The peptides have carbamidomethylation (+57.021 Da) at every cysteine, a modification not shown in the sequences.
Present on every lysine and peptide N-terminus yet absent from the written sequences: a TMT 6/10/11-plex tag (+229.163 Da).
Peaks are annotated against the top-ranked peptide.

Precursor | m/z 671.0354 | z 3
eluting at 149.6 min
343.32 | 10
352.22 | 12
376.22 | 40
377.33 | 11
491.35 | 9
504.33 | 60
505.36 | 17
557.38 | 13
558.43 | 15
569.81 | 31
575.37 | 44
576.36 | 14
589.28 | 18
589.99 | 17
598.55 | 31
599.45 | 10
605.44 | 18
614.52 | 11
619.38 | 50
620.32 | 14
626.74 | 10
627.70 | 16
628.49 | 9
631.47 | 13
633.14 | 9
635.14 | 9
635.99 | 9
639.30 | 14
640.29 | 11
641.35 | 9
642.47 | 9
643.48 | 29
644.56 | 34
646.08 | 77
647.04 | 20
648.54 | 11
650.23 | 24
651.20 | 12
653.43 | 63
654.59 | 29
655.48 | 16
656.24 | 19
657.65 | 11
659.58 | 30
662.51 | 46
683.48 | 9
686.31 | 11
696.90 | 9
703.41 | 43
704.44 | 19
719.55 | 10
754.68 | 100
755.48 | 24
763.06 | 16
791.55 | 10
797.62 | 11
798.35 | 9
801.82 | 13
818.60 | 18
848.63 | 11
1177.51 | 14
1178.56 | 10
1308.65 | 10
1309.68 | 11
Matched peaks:
y1 +K: 376.22
y2 +Q: 504.33
y3 +A: 575.37
y4 +Q: 703.41
y4^2: 352.22
y9^2: 648.54
y10^2 +P: 696.90
b3 +FLE: 619.38
b8^2: 598.55
b9 +I: 1308.65
b11^2 +QA: 754.68
b12^2 +Q: 818.60
y3-18: 557.38
b8-18^2: 589.28
b9-18^2: 646.08
y2 13C: 505.36
y3 13C: 576.36
b3 13C: 620.32
y4 13C: 704.44
Call: FLEPYNDSIQAQK
Reliability: 0.99
Alternative assignments: none close
PTMs: only the fixed ones | Molecular formula: C86[13C]8H145N19[15N]2O27 | Error: +0.8 ppm | Intensity explained: 45% | Bonds covered: 7 of 12 | Observed mass: 2010.084 Da | Stretches of unproven order: F1-E3, Y5-S8

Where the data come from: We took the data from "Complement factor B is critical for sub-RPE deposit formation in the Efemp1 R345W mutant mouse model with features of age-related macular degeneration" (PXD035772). Origin (species): Mus musculus. Enzyme used for proteolysis: trypsin. MS/MS on Orbitrap Fusion Lumos, fragmentation by CID. MS2 resolution: low (0.5 m/z tolerance).